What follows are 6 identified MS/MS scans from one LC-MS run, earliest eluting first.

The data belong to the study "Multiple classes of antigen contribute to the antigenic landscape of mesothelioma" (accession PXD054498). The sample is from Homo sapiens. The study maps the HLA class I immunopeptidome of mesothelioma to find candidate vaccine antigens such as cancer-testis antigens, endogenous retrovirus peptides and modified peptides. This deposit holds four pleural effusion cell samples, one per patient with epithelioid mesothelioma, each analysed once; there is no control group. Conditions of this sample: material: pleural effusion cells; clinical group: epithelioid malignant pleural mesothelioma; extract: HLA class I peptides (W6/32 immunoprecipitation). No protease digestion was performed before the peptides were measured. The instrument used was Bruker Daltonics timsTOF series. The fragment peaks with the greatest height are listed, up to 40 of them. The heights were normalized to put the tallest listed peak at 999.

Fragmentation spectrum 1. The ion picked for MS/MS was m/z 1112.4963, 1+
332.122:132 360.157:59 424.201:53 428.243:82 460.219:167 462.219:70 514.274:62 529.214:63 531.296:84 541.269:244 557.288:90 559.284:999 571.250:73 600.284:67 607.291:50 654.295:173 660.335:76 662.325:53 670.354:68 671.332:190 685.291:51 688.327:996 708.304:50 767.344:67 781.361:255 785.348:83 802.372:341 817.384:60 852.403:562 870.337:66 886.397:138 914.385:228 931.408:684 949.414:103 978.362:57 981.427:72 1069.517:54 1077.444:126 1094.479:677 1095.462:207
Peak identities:
ion	m/z
y6	781.361
y7	852.403
y8	981.427
b3	332.122
b4	460.219
b5	559.284
b6	688.327
b7	802.372
b8	931.408
b5-H2O	541.269
b7-NH3	785.348
b8-NH3	914.385
a5	531.296
a6	660.335
parent-H2O	1094.479
parent-NH3	1095.462
int EAKV	428.243
Top candidate: MEAKVENEY
Confidence: 99%
Next best: none close
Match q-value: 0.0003
Protein match: Phosphoinositide 3-kinase adapter protein 1 (PIK3AP1, Q6ZUJ8)
Residues: 222-230

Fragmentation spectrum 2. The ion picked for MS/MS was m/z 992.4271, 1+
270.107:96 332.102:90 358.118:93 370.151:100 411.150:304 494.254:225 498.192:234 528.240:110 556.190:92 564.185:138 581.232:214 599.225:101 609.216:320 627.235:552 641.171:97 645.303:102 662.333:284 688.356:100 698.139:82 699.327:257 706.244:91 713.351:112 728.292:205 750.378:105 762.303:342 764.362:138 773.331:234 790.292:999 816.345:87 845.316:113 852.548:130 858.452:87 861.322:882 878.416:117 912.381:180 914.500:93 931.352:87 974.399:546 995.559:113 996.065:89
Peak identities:
ion	m/z
b4	411.150
b5	498.192
b6	627.235
b7	790.292
b8	861.322
b6-H2O	609.216
a7	762.303
parent-H2O	974.399
Top candidate: AHDSSEYAI
Confidence: 99%
Next best: none close
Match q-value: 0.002
Protein match: Coatomer subunit beta' (COPB2, P35606)
Residues: 397-405

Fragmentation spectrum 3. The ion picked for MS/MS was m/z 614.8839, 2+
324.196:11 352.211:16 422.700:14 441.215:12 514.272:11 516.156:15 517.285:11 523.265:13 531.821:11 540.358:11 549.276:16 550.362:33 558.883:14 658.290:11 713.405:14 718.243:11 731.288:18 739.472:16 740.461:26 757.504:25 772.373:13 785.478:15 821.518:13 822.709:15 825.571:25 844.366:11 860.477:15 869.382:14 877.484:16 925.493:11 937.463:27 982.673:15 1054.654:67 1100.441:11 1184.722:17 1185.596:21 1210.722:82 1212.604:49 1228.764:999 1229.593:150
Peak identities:
ion	m/z
y6	757.504
y9 2+	550.362
b7	785.478
b9	1054.654
y4-NH3	540.358
y6-H2O	739.472
y6-NH3	740.461
parent	1228.764
Top candidate: ETIKSLLIRR
Confidence: 90%
Next best: none close
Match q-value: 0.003
Protein match: Lipid droplet-associated hydrolase (LDAH, Q9H6V9)
Residues: 203-212

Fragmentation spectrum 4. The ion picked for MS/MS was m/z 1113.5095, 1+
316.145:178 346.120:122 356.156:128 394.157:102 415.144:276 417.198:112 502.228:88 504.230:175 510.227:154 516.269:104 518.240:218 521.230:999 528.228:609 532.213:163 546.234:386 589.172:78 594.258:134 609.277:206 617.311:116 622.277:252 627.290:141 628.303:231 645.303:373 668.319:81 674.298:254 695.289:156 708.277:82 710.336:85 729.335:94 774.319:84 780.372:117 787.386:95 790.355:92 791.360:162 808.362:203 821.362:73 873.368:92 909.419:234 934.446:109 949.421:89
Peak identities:
ion	m/z
b3	346.120
b5	546.234
b6	645.303
b7	808.362
b4-H2O	415.144
b5-H2O	528.228
b6-H2O	627.290
b7-H2O	790.355
a5	518.240
a6	617.311
a7	780.372
int DSL	316.145
Top candidate: TEDSLVYTW
Confidence: 99%
Next best: none close
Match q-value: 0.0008
Protein match: 5'-nucleotidase domain-containing protein 1 (NT5DC1, Q5TFE4)
Residues: 389-397

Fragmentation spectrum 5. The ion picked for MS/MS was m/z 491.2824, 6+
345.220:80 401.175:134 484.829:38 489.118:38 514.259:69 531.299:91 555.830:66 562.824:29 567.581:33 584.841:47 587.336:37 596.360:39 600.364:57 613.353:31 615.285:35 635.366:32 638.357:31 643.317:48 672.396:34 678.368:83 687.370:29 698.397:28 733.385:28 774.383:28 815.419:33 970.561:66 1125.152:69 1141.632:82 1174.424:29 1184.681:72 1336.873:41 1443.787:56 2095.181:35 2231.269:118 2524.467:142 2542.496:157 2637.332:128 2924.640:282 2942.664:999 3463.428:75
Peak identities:
ion	m/z
y3	345.220
y4	531.299
y5	678.368
y6	815.419
y9	1141.632
y20	2542.496
b3	401.175
b4	514.259
b9 2+	584.841
y20-H2O	2524.467
parent	2942.664
Top candidate: REDLERLKKIRAHRGLRHFWGLR
Confidence: 90%
Next best: none close
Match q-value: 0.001
Protein match: Small ribosomal subunit protein uS13 (RPS18, P62269)
Residues: 108-130

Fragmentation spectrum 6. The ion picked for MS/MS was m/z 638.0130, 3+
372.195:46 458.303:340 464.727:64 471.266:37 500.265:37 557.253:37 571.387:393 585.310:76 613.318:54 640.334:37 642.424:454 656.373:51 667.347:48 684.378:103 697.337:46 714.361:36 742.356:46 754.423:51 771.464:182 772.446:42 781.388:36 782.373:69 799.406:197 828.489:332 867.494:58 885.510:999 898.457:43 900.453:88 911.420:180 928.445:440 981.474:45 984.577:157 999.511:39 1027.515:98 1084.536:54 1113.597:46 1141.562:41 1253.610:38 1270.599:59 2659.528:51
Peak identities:
ion	m/z
y4	458.303
y5	571.387
y6	642.424
y7	771.464
y8	828.489
y9	885.510
y10	984.577
b4	471.266
b5	585.310
b6	684.378
b7	799.406
b8	928.445
b8 2+	464.727
b9	1027.515
b10	1084.536
b11	1141.562
b12	1270.599
y9-H2O	867.494
b6-NH3	667.347
b7-H2O	781.388
b7-NH3	782.373
b8-NH3	911.420
a8	900.453
a9	999.511
Top candidate: WGKVNVDEVGGEALGRLL
Confidence: 99%
Next best: none close
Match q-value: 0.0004
Protein match: Hemoglobin subunit beta (HBB, P68871)
Residues: 16-33